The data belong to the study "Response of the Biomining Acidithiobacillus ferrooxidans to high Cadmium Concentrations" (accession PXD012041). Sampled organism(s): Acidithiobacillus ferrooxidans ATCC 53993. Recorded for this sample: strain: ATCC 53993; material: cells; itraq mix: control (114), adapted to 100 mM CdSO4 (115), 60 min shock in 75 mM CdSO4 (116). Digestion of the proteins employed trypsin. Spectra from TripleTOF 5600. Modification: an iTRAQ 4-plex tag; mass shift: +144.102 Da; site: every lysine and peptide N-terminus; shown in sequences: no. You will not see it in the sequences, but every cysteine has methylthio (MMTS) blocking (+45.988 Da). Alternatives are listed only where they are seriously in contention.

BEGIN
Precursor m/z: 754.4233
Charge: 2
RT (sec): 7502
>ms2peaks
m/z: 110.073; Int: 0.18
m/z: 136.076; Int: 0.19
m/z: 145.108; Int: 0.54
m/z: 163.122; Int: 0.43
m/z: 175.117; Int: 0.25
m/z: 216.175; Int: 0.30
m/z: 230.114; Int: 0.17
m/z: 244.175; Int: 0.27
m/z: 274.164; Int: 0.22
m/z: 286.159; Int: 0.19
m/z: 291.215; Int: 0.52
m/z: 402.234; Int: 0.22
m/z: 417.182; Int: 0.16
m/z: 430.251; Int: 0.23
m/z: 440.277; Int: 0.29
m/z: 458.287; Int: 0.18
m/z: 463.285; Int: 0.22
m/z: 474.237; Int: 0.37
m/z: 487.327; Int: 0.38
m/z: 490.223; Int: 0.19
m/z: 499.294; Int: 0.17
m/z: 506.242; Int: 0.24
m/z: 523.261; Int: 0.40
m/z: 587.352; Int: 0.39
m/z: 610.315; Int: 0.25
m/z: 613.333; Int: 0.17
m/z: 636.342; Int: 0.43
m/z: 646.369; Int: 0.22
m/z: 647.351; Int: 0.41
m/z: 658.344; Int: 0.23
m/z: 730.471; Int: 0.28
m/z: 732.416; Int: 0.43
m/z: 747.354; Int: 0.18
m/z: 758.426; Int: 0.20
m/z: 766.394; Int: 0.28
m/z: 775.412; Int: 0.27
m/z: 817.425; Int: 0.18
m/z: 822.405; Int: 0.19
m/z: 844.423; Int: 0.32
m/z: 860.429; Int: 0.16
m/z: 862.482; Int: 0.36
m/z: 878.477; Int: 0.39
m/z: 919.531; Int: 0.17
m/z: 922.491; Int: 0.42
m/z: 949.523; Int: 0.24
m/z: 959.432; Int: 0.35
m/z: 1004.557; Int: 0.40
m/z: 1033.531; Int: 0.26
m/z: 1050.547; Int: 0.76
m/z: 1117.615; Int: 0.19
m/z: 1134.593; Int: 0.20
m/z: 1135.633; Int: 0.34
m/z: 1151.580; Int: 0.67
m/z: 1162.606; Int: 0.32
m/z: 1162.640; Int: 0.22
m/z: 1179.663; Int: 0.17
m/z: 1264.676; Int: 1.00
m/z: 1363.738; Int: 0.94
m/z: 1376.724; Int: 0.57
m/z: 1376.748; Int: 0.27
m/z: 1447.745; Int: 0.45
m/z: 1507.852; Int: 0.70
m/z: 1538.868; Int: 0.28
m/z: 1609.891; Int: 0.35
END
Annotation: y11 (1264.676); y9 (1050.547); y10 (1151.580); whole tag (145.108); y8 (922.491); b6 (862.482); y7 (775.412); b1 (244.175); y9-NH3 (1033.531); y1 (175.117); y6 (646.369)
First choice: VLTQFEMAGLVR (confidence 0.99)
Modified residues: only the fixed ones; Calculated mass: 1506.8350 Da; Intensity explained: 24%; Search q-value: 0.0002